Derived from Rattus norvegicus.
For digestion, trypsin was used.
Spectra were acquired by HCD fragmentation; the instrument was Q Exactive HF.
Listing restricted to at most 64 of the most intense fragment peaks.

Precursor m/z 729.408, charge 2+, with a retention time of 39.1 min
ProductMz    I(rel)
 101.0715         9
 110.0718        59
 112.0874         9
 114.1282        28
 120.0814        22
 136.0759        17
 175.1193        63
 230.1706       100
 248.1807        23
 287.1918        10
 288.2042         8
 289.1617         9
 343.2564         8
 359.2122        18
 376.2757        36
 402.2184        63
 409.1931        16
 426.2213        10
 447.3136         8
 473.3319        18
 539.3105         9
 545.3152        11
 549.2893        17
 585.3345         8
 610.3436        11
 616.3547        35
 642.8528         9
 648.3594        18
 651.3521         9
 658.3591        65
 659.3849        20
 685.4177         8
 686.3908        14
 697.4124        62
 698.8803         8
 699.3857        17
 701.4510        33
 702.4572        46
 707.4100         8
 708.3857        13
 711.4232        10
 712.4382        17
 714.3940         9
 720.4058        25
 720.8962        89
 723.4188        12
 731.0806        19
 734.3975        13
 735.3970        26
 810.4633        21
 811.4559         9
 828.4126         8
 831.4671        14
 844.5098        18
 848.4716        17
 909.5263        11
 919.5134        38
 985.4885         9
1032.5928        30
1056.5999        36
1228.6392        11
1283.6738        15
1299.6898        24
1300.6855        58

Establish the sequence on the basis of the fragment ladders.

The precursor ion (m/z 729.408, charge 2+) has a neutral mass of 1456.801 Da.

y ladder, read from the C-terminal end, beginning with water plus a proton (19.018):
y1 175.1193: +156.1015 = R
y2 289.1617: +114.0424 = N
y3 426.2213: +137.0596 = H
y4 539.3105: +113.0892 = L/I
y5 610.3436: +71.0331 = A
y6 723.4188: +113.0752 = L/I
y7 810.4633: +87.0445 = S
y8 909.5263: +99.0630 = V
y9 1056.5999: +147.0736 = F
MH+ minus the last y ion: 401.21 = a gap that may be D + G, after taking off the terminal +229.16 (this step gives no order)

b series | from N-terminus | start H+ (1.007):
b1 287.1918: +286.1845 = G with the terminal +229.16
b2 402.2184: +115.0266 = D
b3 549.2893: +147.0709 = F
b4 648.3594: +99.0701 = V
b5 735.3970: +87.0376 = S
b6 848.4716: +113.0746 = L/I
b7 919.5134: +71.0418 = A
b8 1032.5928: +113.0794 = L/I
From the end of the b ladder to the whole peptide (MH+, less water): 407.21 = unidentified residues

The matching sequence is (+229.16)-GDFVSLALHNR, which has a calculated mass of 1456.799 Da. Telling L from I takes more than these masses.

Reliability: very high, 99%
Fragment annotation: 230.1706 cleaved tag; 720.8962 precursor-NH3++; 175.1193 y1; 402.2184 b2; 110.0718 imm(H); 919.5134 b7; 1056.5999 y9; 1032.5928 b8; 735.3970 b5; 720.4058 precursor-H2O++; 120.0814 imm(F); 810.4633 y7; 648.3594 b4; 848.4716 b6; 549.2893 b3; 409.1931 y3-NH3; 723.4188 y6; 610.3436 y5; 909.5263 y8; 287.1918 b1; 426.2213 y3; 289.1617 y2; 112.0874 imm(R-NH3); 539.3105 y4; 585.3345 b9++